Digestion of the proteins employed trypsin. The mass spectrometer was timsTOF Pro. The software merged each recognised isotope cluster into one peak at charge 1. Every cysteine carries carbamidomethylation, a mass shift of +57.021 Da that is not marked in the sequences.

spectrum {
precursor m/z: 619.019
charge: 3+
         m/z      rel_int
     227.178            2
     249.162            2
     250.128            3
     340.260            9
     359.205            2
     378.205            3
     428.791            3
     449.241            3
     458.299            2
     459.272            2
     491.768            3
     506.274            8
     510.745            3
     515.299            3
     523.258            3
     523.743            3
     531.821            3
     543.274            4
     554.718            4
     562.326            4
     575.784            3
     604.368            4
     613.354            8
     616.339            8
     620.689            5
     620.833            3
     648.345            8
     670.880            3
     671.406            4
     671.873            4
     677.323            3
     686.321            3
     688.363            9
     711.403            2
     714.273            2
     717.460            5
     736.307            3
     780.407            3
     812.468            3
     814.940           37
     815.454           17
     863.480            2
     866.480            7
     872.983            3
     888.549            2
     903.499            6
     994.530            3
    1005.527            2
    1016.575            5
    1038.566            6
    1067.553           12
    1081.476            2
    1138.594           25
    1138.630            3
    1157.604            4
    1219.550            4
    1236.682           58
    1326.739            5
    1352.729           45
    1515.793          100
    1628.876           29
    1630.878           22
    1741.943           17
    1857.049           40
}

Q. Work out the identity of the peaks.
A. y3 (359.205); y5 (515.299); y6 (616.339); y8 (866.480); y10 (1067.553); y11 (1138.594); y12 (1352.729); y13 (1515.793); y14 (1628.876); y14^2 (814.940); y15 (1741.943); b2 (227.178); b3 (340.260); b5 (717.460); b11^2 (670.880); parent-17^3 (613.354); internal-YK(+86.04) (378.205); internal-YK(+86.04)A (449.241); internal-IYK(+86.04)A (562.326); internal-LIYK(+86.04) (604.368)

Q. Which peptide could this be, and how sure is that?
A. LLIYK(+86.04)ASNLHTGVPSR [probable, 90%]

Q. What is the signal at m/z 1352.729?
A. The peak at m/z 1352.729 is the ion y12, which here means the last 12 residues (KASNLHTGVPSR), charge 1+.

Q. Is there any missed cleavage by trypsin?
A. Zero.